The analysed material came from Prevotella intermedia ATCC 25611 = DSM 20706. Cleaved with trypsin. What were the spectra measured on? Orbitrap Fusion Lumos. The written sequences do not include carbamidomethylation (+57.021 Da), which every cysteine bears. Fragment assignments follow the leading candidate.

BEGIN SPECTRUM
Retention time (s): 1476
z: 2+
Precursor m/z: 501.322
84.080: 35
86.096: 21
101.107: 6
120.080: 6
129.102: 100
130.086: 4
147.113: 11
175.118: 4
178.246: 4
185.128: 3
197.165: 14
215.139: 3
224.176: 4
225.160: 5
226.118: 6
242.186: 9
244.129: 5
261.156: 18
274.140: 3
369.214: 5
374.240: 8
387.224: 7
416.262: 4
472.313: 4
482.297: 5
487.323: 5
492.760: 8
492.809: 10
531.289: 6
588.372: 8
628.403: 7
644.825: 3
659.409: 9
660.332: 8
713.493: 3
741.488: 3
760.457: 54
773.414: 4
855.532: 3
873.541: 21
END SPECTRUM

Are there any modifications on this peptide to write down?
None.

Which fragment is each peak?
147.113: y_1
261.156: y_2
374.240: y_3
487.323: y_4
588.372: y_5
659.409: y_6
760.457: y_7
873.541: y_8
242.186: b_2
628.403: b_6
741.488: b_7
855.532: b_8
129.102: y_1-18
130.086: y_1-17
244.129: y_2-17
224.176: b_2-18
225.160: b_2-17
101.107: a_1
713.493: a_7
492.809: prec-17^2+
215.139: int(IT)
274.140: int(TAT)
387.224: int(ITAT)
84.080: immonium K-17
86.096: immonium L/I

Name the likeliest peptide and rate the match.
1. KITATLLNK: 0.99

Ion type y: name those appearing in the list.
y1, y2, y3, y4, y5, y6, y7 and y8.

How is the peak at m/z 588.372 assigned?
The ion y_5 gives the peak at m/z 588.372; it corresponds to the last 5 residues (TLLNK), charge 1+.